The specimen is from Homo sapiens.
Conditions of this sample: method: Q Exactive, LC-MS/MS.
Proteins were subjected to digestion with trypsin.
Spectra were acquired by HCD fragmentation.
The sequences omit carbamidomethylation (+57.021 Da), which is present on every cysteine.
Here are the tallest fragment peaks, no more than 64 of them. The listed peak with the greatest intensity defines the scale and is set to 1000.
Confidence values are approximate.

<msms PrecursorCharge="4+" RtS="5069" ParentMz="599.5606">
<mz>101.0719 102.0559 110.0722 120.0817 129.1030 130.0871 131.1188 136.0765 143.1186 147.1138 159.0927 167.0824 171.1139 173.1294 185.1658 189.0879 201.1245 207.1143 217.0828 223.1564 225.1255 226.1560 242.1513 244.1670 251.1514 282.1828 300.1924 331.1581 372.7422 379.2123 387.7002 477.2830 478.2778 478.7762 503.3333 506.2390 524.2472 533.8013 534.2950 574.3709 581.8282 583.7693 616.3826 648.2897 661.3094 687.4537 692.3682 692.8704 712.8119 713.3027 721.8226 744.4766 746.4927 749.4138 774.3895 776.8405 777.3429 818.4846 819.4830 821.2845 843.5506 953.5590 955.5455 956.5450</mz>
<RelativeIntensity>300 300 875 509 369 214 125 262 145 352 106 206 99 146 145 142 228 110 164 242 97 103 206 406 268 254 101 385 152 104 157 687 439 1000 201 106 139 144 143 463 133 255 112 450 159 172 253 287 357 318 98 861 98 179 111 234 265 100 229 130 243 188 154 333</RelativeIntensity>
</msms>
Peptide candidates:
- HIDSAHLYN[Deamidated]NEEQVGLAIRSK (50%)
- HIDSAHLYNN[Deamidated]EEQVGLAIRSK (50%)
The site of the modification is ambiguous.
Precursor neutral mass: 2394.213 Da
What each peak is (first sequence):
110.0722 imm H
744.4766 y7
574.3709 y5
648.2897 b11^2+
331.1581 b6^2+
129.1030 y1-18
712.8119 b12^2+
147.1138 y1
101.0719 imm Q
102.0559 imm E
251.1514 b2
777.3429 b13^2+ M+1
136.0765 imm Y
583.7693 b10^2+
843.5506 y8
223.1564 a2
776.8405 b13^2+
130.0871 y1-17
242.1513 int. GLA
503.3333 y4
687.4537 y6
661.3094 b6
387.7002 b7^2+
372.7422 y7^2+
143.1186 int. GL-28
524.2472 b5
774.3895 b7
506.2390 b5-18
171.1139 int. GL